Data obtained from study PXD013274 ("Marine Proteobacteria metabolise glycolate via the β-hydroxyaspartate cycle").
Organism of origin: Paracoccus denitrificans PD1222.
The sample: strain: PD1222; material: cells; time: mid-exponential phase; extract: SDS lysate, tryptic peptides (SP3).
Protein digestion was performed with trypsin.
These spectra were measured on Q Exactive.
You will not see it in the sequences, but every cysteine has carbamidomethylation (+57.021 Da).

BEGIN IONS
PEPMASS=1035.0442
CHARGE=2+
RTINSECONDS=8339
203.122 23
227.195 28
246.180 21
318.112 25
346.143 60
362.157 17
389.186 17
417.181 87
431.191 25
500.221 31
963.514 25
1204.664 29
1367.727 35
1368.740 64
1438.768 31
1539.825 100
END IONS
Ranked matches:
1. VMDAITAYQLTSMLEGVVK [90%]
Modifications: none
Elemental formula: C91H153N21O29S2
Bond coverage: 8 of 18
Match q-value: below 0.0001
Source protein: Penicillin-binding protein 1A (Pden_1816, A1B319)
Residues: 653-671
Species: Paracoccus denitrificans
Order not shown by the fragments: V1-D3, Q9-L10, T11-V17, V18-K19
Fragment matches:
- 203.122: a2
- 246.180: y2
- 318.112: internal MDA
- 346.143: b3
- 389.186: a4
- 417.181: b4
- 963.514: y9
- 1204.664: y11
- 1367.727: y12
- 1438.768: y13
- 1539.825: y14